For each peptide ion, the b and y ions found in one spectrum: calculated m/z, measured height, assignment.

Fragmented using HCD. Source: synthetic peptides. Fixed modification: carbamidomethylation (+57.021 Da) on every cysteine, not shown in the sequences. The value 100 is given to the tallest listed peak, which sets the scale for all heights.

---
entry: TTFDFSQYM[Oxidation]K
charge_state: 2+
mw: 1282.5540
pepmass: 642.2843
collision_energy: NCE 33
MZ: [147.113, 203.103, 294.148, 457.212, 465.198, 541.237, 585.270, 612.266, 672.302, 819.371, 934.398, 990.420, 1081.466, 1182.514]
ab: [21, 100, 58, 66, 13, 3, 20, 2, 64, 61, 65, 3, 47, 4]
label: ["y1", "b2", "y2", "y3", "b4", "y8 2+", "y4", "b5", "y5", "y6", "y7", "b8", "y8", "y9"]

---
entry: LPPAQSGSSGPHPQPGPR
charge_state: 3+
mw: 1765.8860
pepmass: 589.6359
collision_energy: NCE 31
MZ: [211.144, 426.246, 443.238, 587.292, 630.808, 651.346, 694.837, 730.355, 778.882, 788.416, 827.408, 885.469, 942.490, 1029.522, 1116.554, 1173.576, 1260.608]
ab: [15, 9, 1, 4, 13, 23, 9, 15, 100, 1, 7, 3, 3, 1, 1, 1, 4]
label: ["b2", "y4", "y8 2+", "y12 2+", "y13 2+", "b7", "y14 2+", "y15 2+", "y16 2+", "y7", "y17 2+", "y8", "y9", "y10", "y11", "y12", "y13"]

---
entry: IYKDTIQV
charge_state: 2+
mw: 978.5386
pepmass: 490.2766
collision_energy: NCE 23
MZ: [118.086, 246.145, 277.155, 359.229, 367.708, 405.250, 431.737, 520.277, 575.304, 621.324, 703.398, 734.408, 862.467, 866.462]
ab: [36, 45, 36, 2, 7, 3, 80, 6, 2, 25, 100, 91, 46, 76]
label: ["y1", "y2", "b2", "y3", "b6 2+", "b3", "b7 2+", "b4", "y5", "b5", "y6", "b6", "b7", "y7"]

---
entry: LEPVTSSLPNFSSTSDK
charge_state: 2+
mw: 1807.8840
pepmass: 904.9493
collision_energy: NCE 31
MZ: [147.113, 243.134, 262.140, 340.187, 439.255, 450.219, 491.727, 537.251, 540.303, 624.284, 714.367, 771.352, 783.886, 827.451, 885.395, 982.448, 1095.532, 1182.564, 1269.596, 1370.643, 1469.712, 1566.765]
ab: [2, 15, 2, 6, 1, 6, 2, 8, 2, 12, 1, 9, 10, 1, 6, 100, 13, 16, 18, 39, 3, 7]
label: ["y1", "b2", "y2", "b3", "b4", "y4", "y9 2+", "y5", "b5", "y6", "b7", "y7", "y15 2+", "b8", "y8", "y9", "y10", "y11", "y12", "y13", "y14", "y15"]

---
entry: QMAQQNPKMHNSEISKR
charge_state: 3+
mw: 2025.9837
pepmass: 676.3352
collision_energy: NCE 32
MZ: [175.119, 260.106, 303.214, 331.143, 390.246, 459.202, 485.757, 503.330, 551.277, 615.325, 632.373, 663.851, 719.405, 720.872, 784.902, 833.448, 848.931, 884.450, 949.970, 970.506, 1101.547, 1326.695]
ab: [32, 16, 4, 25, 11, 4, 25, 14, 16, 9, 11, 84, 28, 37, 23, 42, 19, 100, 14, 32, 25, 7]
label: ["y1", "b2", "y2", "b3", "y3", "b4", "y8 2+", "y4", "y9 2+", "y10 2+", "y5", "y11 2+", "y6", "y12 2+", "y13 2+", "y7", "y14 2+", "y15 2+", "y16 2+", "y8", "y9", "y11"]

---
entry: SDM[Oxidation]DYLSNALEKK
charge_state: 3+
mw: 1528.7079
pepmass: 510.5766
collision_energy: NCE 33
MZ: [147.113, 203.066, 259.171, 275.208, 294.689, 350.102, 351.711, 395.227, 404.250, 451.769, 465.129, 517.334, 533.301, 588.372, 590.814, 628.192, 664.332, 702.414, 721.845, 741.276, 789.446, 902.531, 1065.594, 1180.621]
ab: [27, 37, 5, 56, 10, 11, 10, 19, 32, 14, 34, 56, 25, 52, 28, 45, 30, 41, 13, 12, 100, 38, 11, 8]
label: ["y1", "b2", "y4 2+", "y2", "y5 2+", "b3", "y6 2+", "y7 2+", "y3", "y8 2+", "b4", "y4", "y9 2+", "y5", "y10 2+", "b5", "y11 2+", "y6", "y12 2+", "b6", "y7", "y8", "y9", "y10"]

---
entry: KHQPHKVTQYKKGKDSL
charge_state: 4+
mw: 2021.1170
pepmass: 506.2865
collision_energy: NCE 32
MZ: [110.071, 219.134, 266.161, 314.669, 378.717, 394.220, 459.258, 465.605, 469.769, 478.775, 501.956, 519.277, 542.804, 543.642, 584.322, 586.328, 602.004, 624.336, 628.331, 632.015, 633.856, 647.372, 688.383, 697.904, 766.433, 775.467, 814.960, 938.531]
ab: [8, 5, 8, 15, 8, 5, 2, 10, 8, 5, 2, 10, 5, 8, 10, 5, 2, 8, 5, 100, 20, 15, 2, 22, 5, 5, 30, 2]
label: ["Imm-H", "y2", "b2", "b5 2+", "b6 2+", "b3", "b11 3+", "y12 3+", "y8 2+", "b8 2+", "b12 3+", "y5", "b9 2+", "y14 3+", "y10 2+", "y15 3+", "b15 3+", "b10 2+", "b5", "y16 3+", "y11 2+", "y6", "b11 2+", "y12 2+", "y13 2+", "y7", "y14 2+", "y8"]

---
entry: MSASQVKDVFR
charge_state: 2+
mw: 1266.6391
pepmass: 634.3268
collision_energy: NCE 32
MZ: [175.119, 219.080, 290.117, 322.187, 377.149, 421.256, 446.256, 489.772, 505.208, 525.291, 536.283, 568.807, 604.276, 664.378, 763.446, 847.398, 891.505, 946.466, 978.537, 1049.574, 1136.606]
ab: [26, 29, 16, 13, 13, 58, 6, 68, 10, 65, 45, 97, 6, 100, 77, 13, 35, 3, 52, 35, 26]
label: ["y1", "b2", "b3", "y2", "b4", "y3", "y7 2+", "y8 2+", "b5", "y9 2+", "y4", "y10 2+", "b6", "y5", "y6", "b8", "y7", "b9", "y8", "y9", "y10"]

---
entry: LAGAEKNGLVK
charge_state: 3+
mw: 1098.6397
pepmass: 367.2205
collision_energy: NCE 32
MZ: [147.113, 185.128, 242.150, 246.181, 329.716, 359.265, 394.237, 416.287, 429.756, 442.230, 458.267, 493.785, 530.330, 658.425, 741.389, 787.467, 858.504, 915.526]
ab: [100, 23, 4, 35, 4, 3, 8, 22, 11, 2, 39, 18, 38, 36, 15, 24, 8, 11]
label: ["y1", "b2", "b3", "y2", "y6 2+", "y3", "y7 2+", "y4", "y8 2+", "b5", "y9 2+", "y10 2+", "y5", "y6", "b8", "y7", "y8", "y9"]

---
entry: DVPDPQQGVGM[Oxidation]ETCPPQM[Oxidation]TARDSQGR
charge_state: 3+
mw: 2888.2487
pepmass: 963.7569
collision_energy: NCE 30
MZ: [215.103, 445.726, 447.231, 631.799, 680.325, 760.341, 780.352, 810.865, 837.374, 875.386, 936.442, 948.904, 977.414, 1026.948, 1055.459, 1119.488, 1183.518, 1232.044, 1289.558, 1338.084]
ab: [17, 5, 33, 8, 60, 17, 8, 27, 5, 17, 10, 12, 100, 15, 100, 37, 8, 57, 8, 17]
label: ["b2", "y8 2+", "y4", "y11 2+", "y12 2+", "y13 2+", "b7", "y14 2+", "b8", "y15 2+", "b9", "y16 2+", "y17 2+", "y18 2+", "y19 2+", "y20 2+", "y21 2+", "y22 2+", "y23 2+", "y24 2+"]

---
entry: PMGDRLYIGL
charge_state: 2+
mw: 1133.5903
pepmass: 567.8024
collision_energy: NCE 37
MZ: [132.102, 189.123, 229.101, 279.129, 335.671, 417.202, 557.250, 670.334, 734.456, 833.397, 906.504, 946.482, 1003.503, 1037.545]
ab: [56, 26, 7, 8, 9, 10, 12, 14, 16, 56, 91, 6, 16, 100]
label: ["y1", "y2", "b2", "b5 2+", "b6 2+", "b7 2+", "b5", "b6", "y6", "b7", "y8", "b8", "b9", "y9"]

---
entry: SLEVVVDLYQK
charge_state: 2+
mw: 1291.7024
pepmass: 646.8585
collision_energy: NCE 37
MZ: [147.113, 201.123, 275.171, 330.166, 429.234, 438.235, 551.319, 666.346, 765.414, 864.483, 963.551, 1092.594]
ab: [12, 100, 15, 43, 11, 25, 18, 19, 24, 25, 11, 4]
label: ["y1", "b2", "y2", "b3", "b4", "y3", "y4", "y5", "y6", "y7", "y8", "y9"]

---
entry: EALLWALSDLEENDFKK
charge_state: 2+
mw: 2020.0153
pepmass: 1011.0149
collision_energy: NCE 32
MZ: [147.113, 201.087, 275.208, 314.171, 422.276, 427.255, 537.303, 613.334, 651.346, 669.333, 684.372, 704.851, 780.389, 797.456, 797.891, 854.433, 909.431, 999.515, 1022.515, 1137.542, 1224.574, 1337.658, 1408.695, 1594.775, 1707.859]
ab: [7, 69, 8, 100, 15, 26, 8, 16, 19, 7, 27, 3, 16, 5, 7, 2, 14, 2, 23, 19, 62, 44, 69, 37, 5]
label: ["y1", "b2", "y2", "b3", "y3", "b4", "y4", "b5", "y5", "y11 2+", "b6", "y12 2+", "y6", "b7", "y13 2+", "y14 2+", "y7", "b9", "y8", "y9", "y10", "y11", "y12", "y13", "y14"]

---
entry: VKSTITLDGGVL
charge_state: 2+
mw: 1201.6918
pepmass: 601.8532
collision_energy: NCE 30
MZ: [132.102, 228.171, 231.170, 315.203, 429.750, 458.261, 460.240, 486.772, 529.334, 536.306, 573.324, 630.382, 674.372, 743.466, 858.493, 915.515, 972.536, 1071.604]
ab: [91, 13, 24, 4, 4, 15, 5, 5, 23, 4, 8, 9, 10, 13, 12, 5, 100, 40]
label: ["y1", "b2", "y2", "b3", "b8 2+", "b9 2+", "y5", "b10 2+", "b5", "b11 2+", "y6", "b6", "y7", "b7", "b8", "b9", "b10", "b11"]